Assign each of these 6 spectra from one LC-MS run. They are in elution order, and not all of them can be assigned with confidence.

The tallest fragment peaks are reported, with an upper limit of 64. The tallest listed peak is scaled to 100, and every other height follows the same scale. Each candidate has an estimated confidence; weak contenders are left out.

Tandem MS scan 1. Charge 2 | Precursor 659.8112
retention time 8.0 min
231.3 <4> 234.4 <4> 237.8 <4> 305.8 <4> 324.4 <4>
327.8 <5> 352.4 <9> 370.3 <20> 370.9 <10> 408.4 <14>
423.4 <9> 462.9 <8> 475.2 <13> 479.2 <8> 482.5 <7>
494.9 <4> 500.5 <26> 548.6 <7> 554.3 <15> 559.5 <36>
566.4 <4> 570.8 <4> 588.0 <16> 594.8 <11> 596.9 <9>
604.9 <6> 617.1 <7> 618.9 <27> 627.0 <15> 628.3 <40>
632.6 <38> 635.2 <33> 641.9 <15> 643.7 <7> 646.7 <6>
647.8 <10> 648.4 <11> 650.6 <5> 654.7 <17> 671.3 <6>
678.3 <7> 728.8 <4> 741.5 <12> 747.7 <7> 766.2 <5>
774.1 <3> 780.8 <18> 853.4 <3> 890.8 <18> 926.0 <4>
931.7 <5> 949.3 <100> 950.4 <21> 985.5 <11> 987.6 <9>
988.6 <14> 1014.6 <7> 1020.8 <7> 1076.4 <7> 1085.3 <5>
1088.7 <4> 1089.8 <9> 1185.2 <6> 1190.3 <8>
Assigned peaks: no assignments
Candidates: no reliable match

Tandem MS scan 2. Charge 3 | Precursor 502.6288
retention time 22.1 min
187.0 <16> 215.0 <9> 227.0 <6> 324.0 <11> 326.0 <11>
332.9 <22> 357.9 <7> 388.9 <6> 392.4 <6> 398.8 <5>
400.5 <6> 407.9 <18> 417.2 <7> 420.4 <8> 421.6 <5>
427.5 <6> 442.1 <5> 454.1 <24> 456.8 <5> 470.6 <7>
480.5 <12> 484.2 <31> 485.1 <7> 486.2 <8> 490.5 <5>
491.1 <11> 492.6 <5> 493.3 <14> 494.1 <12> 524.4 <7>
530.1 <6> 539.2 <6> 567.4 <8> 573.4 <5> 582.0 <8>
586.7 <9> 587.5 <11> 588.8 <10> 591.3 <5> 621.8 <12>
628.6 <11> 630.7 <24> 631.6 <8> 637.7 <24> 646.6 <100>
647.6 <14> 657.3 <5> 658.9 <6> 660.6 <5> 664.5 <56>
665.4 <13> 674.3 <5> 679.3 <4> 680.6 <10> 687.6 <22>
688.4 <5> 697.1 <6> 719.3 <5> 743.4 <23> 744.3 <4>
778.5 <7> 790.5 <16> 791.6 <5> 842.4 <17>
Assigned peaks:
y5	567.4
y6 +P	664.5
y6^2	332.9
y10^2	524.4
y11^2 +D	582.0
y12^2 +E	646.6
b2 +TL	215.0
b7	743.4
b8 +V	842.4
b13^2	680.6
a2	187.0
y4 or b13^3	454.1
y6 13C	665.4
b7 13C	744.3
Candidates:
1) TLEDGKVVPIVAHK, probability 0.90
Formula: C68H116N18O20
Calculated mass: 1504.8613 Da
Precursor mass error: +2.2 ppm
Intensity explained: 41%
Cleavages seen: 7 of 13

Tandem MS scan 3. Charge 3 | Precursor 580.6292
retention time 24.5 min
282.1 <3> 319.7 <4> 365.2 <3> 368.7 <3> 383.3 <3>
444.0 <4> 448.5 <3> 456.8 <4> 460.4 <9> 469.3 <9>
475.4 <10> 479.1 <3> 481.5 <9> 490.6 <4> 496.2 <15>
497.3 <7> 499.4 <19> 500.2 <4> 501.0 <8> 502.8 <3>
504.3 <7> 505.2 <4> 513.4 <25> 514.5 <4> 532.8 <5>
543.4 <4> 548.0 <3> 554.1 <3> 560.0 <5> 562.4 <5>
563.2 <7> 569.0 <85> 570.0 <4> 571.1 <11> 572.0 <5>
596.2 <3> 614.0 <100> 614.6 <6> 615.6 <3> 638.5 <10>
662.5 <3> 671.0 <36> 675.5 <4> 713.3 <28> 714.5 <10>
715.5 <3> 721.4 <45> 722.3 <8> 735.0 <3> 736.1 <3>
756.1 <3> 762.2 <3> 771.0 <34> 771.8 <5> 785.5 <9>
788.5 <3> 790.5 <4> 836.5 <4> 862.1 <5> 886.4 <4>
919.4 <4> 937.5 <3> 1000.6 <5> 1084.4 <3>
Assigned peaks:
y4	475.4
y5 +Y	638.5
y6 +F	785.5
y7 +T	886.4
y7^2	444.0
y8 +N	1000.6
y8^2	501.0
y10^2 +PE	614.0
y11^2 +N	671.0
y12^2 +T	721.4
y12^3	481.5
y13^2 +V	771.0
b4-NH3	383.3
b5-H2O	496.2
b9-H2O^2	469.3
Candidates:
1) QAVTNPENTFYATKR, probability 0.98
Formula: C76H118N22O25
Calculated mass: 1738.8638 Da
Precursor mass error: +1.1 ppm
Intensity explained: 46%
Cleavages seen: 9 of 14

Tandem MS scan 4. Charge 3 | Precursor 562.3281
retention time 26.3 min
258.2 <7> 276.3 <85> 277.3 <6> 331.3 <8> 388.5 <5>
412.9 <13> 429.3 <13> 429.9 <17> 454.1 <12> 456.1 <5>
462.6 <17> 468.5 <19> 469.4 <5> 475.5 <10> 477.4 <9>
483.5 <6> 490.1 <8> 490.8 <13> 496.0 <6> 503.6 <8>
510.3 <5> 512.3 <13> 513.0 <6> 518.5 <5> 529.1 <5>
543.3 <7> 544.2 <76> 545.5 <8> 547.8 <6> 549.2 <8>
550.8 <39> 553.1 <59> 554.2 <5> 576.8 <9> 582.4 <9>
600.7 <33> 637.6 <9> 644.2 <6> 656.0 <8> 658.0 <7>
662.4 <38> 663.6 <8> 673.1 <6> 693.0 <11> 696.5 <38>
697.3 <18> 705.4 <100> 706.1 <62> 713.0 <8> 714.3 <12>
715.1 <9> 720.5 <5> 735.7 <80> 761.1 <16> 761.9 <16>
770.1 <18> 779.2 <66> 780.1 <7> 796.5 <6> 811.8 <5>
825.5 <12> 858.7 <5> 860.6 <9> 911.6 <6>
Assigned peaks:
y2 +TR	276.3
y6	662.4
y8 +VV	860.6
y12^2	637.6
y14^2 +PV	735.7
y14^3	490.8
y15^2 +S	779.2
b5	483.5
b6 +V	582.4
b8 +DK	825.5
b10^2 +VV	512.3
b14^2	705.4
y2-H2O	258.2
y15-H2O^2	770.1
b14-H2O^2	696.5
y6 13C	663.6
Candidates:
1) KSPVAVDKVVTAVDTR, probability 0.98
Formula: C73H129N21O24
Calculated mass: 1683.9519 Da
Precursor mass error: +6.2 ppm
Intensity explained: 44%
Cleavages seen: 8 of 15

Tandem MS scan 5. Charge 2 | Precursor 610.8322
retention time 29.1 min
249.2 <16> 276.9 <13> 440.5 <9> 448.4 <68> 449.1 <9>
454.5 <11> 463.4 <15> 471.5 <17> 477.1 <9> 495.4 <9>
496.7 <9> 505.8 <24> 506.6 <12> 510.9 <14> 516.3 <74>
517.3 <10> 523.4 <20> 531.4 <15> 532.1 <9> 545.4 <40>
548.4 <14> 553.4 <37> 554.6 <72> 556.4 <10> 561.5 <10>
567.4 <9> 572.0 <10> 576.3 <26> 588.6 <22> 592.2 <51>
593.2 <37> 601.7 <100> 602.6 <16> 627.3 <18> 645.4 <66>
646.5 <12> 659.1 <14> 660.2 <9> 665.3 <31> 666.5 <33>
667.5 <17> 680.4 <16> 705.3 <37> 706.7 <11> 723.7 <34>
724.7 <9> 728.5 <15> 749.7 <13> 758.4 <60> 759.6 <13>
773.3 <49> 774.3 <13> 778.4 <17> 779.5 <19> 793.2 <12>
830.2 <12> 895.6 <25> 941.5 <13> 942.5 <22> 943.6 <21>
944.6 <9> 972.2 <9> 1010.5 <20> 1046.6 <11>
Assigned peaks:
y4	516.3
y5 +E	645.4
y6 +I	758.4
y7 +H	895.6
y7^2	448.4
y8 +D	1010.5
y8^2	505.8
y9^2 +P	554.6
b4	463.4
b5 +I	576.3
b6 +E	705.3
b9 +PMI	1046.6
y5-H2O	627.3
prec-H2O^2	601.7
y4 13C	517.3
y5 13C	646.5
Candidates:
1) LPDHIEPMIR, probability 0.95
Formula: C54H89N15O15S
Calculated mass: 1219.6383 Da
Precursor mass error: +9.4 ppm
Intensity explained: 43%
Cleavages seen: 7 of 9

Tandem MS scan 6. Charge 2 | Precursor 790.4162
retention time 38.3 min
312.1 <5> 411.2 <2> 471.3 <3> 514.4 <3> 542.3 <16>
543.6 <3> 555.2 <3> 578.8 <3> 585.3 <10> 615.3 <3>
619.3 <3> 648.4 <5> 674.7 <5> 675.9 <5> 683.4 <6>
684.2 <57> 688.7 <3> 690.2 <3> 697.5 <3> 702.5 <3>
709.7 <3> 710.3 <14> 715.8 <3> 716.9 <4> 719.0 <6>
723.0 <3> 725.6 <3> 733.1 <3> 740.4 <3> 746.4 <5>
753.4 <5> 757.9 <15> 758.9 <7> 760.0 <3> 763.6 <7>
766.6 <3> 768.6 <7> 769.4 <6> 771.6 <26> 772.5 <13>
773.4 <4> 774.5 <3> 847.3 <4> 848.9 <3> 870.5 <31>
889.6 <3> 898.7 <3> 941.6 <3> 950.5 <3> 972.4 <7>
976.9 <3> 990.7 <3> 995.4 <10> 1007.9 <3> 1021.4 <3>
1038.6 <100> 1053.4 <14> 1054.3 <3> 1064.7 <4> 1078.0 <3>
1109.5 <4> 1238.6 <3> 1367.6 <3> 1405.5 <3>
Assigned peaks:
y5	585.3
y8 +PGM	870.5
y10 +PA	1038.6
y11 +A	1109.5
y12 +E	1238.6
y13 +E	1367.6
y13^2	684.2
b5	542.3
b7 +PA	710.3
b10 +PGM	995.4
Candidates:
1) VLEEAPAPGMPEALR, probability 0.99
Formula: C69H114N18O22S
Calculated mass: 1578.8076 Da
Precursor mass error: +6.5 ppm
Intensity explained: 49%
Cleavages seen: 6 of 14

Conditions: Sample details: organism: Thraustochytrium sp; strain: ATCC 26185; material: cells; treatment: NaCl 0 g/L. Peptides were generated by digestion with trypsin. Acquired with CID fragmentation. Low-resolution MS/MS; allow 0.5 m/z on fragment masses.